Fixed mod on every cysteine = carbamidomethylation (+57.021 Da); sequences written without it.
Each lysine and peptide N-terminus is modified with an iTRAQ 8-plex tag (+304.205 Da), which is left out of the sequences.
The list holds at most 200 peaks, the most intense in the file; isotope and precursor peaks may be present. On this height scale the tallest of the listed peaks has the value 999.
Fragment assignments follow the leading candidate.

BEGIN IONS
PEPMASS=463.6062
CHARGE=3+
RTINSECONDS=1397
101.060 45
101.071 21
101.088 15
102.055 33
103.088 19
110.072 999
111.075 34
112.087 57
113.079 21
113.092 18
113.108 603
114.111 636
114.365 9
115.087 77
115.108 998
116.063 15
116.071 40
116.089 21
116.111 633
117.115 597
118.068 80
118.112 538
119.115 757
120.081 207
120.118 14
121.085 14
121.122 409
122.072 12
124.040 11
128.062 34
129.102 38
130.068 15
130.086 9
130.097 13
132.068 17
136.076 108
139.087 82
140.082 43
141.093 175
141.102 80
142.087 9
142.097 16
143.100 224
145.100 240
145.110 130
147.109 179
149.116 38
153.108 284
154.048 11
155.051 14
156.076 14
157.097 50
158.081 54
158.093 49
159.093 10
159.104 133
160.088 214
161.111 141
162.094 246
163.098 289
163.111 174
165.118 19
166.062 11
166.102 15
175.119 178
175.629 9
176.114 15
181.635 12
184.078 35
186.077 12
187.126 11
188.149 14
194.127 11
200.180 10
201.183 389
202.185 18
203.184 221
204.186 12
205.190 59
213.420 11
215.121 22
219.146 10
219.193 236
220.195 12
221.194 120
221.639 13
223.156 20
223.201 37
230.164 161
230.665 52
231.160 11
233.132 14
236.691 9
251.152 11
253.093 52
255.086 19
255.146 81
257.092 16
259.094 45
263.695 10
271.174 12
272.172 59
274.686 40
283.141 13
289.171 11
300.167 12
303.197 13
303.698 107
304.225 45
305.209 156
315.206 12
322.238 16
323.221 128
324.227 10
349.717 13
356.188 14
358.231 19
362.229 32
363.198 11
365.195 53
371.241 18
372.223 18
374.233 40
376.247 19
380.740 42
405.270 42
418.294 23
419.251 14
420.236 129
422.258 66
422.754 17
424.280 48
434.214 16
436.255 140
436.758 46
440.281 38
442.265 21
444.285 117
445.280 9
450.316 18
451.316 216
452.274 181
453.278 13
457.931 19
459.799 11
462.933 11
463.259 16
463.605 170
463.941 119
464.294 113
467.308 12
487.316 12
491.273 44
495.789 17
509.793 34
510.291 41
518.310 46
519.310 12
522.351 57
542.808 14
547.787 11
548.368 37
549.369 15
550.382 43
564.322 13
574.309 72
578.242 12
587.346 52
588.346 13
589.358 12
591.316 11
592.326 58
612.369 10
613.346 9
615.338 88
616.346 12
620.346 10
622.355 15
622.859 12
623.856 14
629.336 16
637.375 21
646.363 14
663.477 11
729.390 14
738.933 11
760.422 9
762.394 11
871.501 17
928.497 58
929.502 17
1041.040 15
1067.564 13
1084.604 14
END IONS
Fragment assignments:
y1+: 175.119
y2+: 272.172
y3+: 371.241
y4+: 518.310
y5+: 646.363
y6+: 760.422
y8+: 928.497
b1++: 231.160
b3++: 315.206
b4++: 372.223
b5+: 871.501
b5++: 436.255
b6++: 509.793
y1-NH3+: 158.093
y2-NH3+: 255.146
y5-NH3+: 629.336
b2-NH3++: 271.174
b3-NH3+: 612.369
p-NH3+++: 457.931
p+++: 463.605
Imm-Q: 101.071
Imm-R-NH3: 112.087
reporter: 113.108
reporter: 114.111
reporter: 115.108
reporter: 116.111
reporter: 117.115
reporter: 118.112
reporter: 119.115
reporter: 120.118
reporter: 121.122
b5++ isotope: 436.758
p+++ isotope: 463.941
b6++ isotope: 510.291
y4+ isotope: 519.310
y8+ isotope: 929.502
Proposed peptides:
* RPANQFVPR (good)
Modifications: only the fixed ones | Elemental formula: C55[13C]7H101N20[15N]O15 | Calculated mass: 1387.7991 Da | Error: -1.7 ppm | Bonds covered: 7 of 8 | Neutral mass: 1387.797 Da | Residues the ladder does not order: P2-A3

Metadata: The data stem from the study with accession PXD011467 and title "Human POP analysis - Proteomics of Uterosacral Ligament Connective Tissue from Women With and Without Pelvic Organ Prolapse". The biological material was derived from Homo sapiens. Sample conditions: material: uterosacral ligament connective tissue. The enzyme used for digestion was trypsin. What were the spectra measured on? Q Exactive.